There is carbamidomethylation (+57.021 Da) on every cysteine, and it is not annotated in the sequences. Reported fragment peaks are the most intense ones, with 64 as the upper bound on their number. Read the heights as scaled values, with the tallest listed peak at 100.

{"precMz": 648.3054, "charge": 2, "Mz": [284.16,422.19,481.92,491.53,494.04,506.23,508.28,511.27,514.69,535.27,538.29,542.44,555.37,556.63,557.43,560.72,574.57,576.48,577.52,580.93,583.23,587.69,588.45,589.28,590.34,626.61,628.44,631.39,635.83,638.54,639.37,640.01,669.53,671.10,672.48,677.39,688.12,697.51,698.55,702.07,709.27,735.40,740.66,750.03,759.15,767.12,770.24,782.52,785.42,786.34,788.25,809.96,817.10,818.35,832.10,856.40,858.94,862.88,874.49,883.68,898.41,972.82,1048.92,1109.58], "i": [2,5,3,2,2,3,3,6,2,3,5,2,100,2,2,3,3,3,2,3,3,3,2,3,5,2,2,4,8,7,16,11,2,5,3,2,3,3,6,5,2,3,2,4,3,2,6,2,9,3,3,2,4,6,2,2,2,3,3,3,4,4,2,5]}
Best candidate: GEPNISYICSR - confident
Modified residues: only the fixed ones | Theoretical neutral mass: 1294.5976 Da | Error: -1.0 ppm | Intensity explained: 47% | Bond coverage: 6 of 10 | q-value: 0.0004
Marked peaks:
| m/z | ion |
|---|---|
| 284.16 | b3 |
| 422.19 | y3 |
| 511.27 | b5 |
| 535.27 | y4 |
| 555.37 | y9 2+ |
| 639.37 | parent-H2O 2+ |
| 785.42 | y6 |
| 786.34 | y6 isotope |
| 874.49 | b8 |
| 898.41 | y7 |
| 1109.58 | y9 |

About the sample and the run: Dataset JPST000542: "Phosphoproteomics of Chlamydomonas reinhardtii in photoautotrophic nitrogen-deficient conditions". Sample details: organism: Chlamydomonas reinhardtii; material: cells; genotype: wild type; medium: photoautotrophic, nitrogen-deficient, air with 5% CO2. The proteins underwent trypsin digestion. Analysis was carried out on LTQ Orbitrap. Fragment masses are of low resolution, good to about 0.5 m/z.